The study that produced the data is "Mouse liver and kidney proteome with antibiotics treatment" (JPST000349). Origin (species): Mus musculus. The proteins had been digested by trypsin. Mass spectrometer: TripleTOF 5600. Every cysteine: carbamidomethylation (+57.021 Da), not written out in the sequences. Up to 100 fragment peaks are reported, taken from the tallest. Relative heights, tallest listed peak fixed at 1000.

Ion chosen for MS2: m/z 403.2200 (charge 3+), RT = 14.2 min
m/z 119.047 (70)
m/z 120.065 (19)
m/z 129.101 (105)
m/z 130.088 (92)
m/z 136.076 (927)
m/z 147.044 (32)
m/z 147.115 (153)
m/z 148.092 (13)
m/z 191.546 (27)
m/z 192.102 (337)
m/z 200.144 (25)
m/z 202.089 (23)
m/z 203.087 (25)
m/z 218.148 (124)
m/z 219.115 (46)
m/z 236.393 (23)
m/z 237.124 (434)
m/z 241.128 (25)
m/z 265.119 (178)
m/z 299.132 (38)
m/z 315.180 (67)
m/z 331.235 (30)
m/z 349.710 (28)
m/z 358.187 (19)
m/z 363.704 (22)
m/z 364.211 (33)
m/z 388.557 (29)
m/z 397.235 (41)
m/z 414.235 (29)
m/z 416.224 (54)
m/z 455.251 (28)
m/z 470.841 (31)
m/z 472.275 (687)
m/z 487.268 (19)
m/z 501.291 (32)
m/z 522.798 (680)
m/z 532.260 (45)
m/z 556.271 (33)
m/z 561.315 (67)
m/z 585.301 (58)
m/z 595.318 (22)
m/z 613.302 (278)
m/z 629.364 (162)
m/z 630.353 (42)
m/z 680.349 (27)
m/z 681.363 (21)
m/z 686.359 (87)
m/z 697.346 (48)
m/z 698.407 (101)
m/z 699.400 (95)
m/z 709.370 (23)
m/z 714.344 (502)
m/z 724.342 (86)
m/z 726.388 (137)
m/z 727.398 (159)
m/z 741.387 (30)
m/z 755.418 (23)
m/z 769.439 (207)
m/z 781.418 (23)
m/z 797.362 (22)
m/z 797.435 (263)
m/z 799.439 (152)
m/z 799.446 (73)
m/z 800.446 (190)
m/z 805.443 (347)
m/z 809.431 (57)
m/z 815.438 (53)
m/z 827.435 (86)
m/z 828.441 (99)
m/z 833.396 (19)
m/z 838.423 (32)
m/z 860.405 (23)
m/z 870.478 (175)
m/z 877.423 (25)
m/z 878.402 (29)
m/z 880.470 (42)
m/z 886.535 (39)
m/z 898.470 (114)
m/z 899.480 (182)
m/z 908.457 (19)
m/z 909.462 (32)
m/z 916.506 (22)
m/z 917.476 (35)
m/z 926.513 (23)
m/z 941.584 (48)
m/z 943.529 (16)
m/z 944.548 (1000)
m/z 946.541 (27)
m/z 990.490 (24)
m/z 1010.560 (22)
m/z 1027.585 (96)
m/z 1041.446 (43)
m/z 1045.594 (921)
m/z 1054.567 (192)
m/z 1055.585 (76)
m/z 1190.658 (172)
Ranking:
- YTGTRPSNLAK: very strong, 99%
Calculated monoisotopic mass: 1206.6357 Da
Share of listed intensity explained: 33%
Bond coverage: 6 of 10
Order not shown by the fragments: G3-R5, P6-N8
Labelled peaks: 147.115 is y1; 218.148 is y2; 331.235 is y3; 629.364 is y6; 315.180 is y6^2; 943.529 is y9; 472.275 is y9^2; 522.798 is y10^2; 265.119 is b2; 877.423 is b8; 990.490 is b9; 129.101 is y1-H2O; 130.088 is y1-NH3; 926.513 is y9-NH3; 860.405 is b8-NH3; 237.124 is a2; 416.224 is int TGTR; 136.076 is imm Y